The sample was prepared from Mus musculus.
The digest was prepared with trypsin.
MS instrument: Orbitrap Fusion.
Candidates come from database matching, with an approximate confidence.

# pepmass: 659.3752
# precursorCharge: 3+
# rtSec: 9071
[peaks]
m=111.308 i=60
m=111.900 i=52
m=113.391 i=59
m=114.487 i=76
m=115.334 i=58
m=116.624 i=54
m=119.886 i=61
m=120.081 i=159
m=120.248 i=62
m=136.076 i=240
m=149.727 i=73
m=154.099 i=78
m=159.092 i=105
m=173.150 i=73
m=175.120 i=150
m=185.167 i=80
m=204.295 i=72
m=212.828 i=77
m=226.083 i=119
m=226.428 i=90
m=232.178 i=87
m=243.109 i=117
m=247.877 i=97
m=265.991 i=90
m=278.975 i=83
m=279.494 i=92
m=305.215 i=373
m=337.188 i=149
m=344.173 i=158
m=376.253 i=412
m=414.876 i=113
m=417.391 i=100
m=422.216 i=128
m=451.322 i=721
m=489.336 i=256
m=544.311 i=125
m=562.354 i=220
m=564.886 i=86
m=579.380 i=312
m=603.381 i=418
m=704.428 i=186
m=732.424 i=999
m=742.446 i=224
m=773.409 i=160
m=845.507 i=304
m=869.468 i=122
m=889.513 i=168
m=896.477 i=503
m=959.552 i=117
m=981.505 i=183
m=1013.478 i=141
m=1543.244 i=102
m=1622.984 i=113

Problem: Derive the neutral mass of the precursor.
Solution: With 1.00728 as the proton mass, (m/z − 1.00728) × 3 = 1975.104 Da.

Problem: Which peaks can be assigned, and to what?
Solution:
mz,ion
451.32,y1
579.38,y2
742.45,y3
889.51,y4
376.25,b1
489.34,b2
603.38,b3
732.42,b4
845.51,b5
959.55,b6
562.35,y2-NH3
704.43,a4
243.11,int. NQ
120.08,imm(F)
136.08,imm(Y)
305.22,whole tag

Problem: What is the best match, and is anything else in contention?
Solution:
1) [TMTpro]-ALNEINQFYQK[TMTpro], 0.99